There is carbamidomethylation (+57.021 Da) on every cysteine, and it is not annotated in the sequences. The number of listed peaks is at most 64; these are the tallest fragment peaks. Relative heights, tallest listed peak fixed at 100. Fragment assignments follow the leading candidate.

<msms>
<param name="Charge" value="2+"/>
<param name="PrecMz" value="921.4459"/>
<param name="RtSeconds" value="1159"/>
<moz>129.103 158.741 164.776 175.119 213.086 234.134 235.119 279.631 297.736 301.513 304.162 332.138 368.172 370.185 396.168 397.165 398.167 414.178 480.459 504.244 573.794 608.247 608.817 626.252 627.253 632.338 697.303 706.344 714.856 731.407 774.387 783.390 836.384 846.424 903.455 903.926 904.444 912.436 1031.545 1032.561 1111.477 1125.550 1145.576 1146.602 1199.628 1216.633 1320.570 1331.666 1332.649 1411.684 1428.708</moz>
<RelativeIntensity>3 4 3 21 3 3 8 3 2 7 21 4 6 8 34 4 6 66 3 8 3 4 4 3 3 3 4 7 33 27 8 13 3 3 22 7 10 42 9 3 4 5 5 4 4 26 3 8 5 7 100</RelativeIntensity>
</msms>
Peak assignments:
m/z 175.119: y1
m/z 304.162: y2
m/z 504.244: y4
m/z 632.338: y5
m/z 731.407: y6
m/z 846.424: y7
m/z 903.455: y8
m/z 1031.545: y9
m/z 1145.576: y10
m/z 1216.633: y11
m/z 608.817: y11++
m/z 1331.666: y12
m/z 1428.708: y13
m/z 714.856: y13++
m/z 783.390: y14++
m/z 414.178: b3
m/z 626.252: b5
m/z 697.303: b6
m/z 1111.477: b10
m/z 1411.684: y13-NH3
m/z 706.344: y13-NH3++
m/z 774.387: y14-H2O++
m/z 396.168: b3-H2O
m/z 608.247: b5-H2O
m/z 912.436: prec-H2O++
m/z 213.086: int(PD)
m/z 235.119: int(HP)
m/z 398.167: int(PDAN)
Shortlist:
#1 EFHPDANKGDVKAEER	very strong
Modified residues: none | Molecular formula: C78H120N24O28 | Calculated monoisotopic mass: 1840.8704 Da | Error: +3.7 ppm | Bonds covered: 13 of 15

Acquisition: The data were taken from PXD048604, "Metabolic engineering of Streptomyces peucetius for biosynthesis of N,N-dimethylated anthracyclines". Species of origin: Streptomyces peucetius subsp. caesius. Enzyme: trypsin. Data were collected with HCD fragmentation on Q Exactive HF.